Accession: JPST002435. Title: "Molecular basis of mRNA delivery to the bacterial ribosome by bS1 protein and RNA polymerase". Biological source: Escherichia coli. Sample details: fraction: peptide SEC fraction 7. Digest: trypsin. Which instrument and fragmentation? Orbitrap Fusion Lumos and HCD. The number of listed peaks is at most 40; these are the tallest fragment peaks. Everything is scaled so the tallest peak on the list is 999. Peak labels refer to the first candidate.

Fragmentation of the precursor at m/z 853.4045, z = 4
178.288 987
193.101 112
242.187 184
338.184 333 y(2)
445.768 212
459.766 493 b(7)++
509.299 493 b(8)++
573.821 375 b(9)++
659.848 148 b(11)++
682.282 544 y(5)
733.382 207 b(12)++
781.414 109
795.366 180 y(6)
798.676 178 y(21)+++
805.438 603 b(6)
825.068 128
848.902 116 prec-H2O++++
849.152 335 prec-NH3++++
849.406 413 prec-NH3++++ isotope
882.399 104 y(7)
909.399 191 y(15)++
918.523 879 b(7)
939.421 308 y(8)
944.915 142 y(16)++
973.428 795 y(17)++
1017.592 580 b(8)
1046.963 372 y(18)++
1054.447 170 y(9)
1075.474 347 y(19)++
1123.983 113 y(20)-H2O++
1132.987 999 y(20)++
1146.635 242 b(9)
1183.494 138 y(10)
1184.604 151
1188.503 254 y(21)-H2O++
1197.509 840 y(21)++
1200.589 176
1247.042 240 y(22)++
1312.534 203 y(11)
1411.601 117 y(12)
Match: YQRPLFIVEN[Deamidated]GFGAYDKVEEDGSINDDYR - confident
Modifications: deamidation on N10
Monoisotopic mass: 3409.5739 Da
Explained intensity: 85%
Cleavages seen: 18 of 28
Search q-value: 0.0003
From protein: 6-phospho-beta-glucosidase BglA (bglA, Q46829)
Measured neutral mass: 3409.589 Da